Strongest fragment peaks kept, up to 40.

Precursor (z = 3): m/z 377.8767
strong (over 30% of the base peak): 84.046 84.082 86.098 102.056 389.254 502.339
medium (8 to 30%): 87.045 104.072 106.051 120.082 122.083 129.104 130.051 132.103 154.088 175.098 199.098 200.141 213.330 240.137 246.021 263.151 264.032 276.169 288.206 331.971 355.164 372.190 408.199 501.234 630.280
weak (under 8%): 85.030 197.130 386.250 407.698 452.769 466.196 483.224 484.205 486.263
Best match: KENEELTRI (0.99)
Modifications: none; Formula: C47H82N14O18; Calculated monoisotopic mass: 1130.5932 Da; Precursor error: +13.3 ppm; Bond coverage: 6 of 8; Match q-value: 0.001; Protein match: Transforming acidic coiled-coil-containing protein 3 (TACC3, Q9Y6A5); Species: Homo sapiens; Residues the ladder does not order: K1-N3
Peak labels:
84.046 E-H2O immonium
84.082 K-NH3 immonium
86.098 L/I immonium
102.056 E immonium
132.103 y1
240.137 b2-H2O
288.206 y2
355.164 b3-NH3
372.190 b3
389.254 y3
483.224 b4-H2O
484.205 b4-NH3
501.234 b4
502.339 y4
630.280 b5

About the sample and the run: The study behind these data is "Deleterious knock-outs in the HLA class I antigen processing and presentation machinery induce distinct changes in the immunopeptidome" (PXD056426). Species sampled: Homo sapiens. The sample: strain: HAP1; material: cultured cells; extract: HLA class I immunopeptides (W6/32 immunoprecipitation). Protease: none. Instrument: Q Exactive HF; fragmentation: HCD.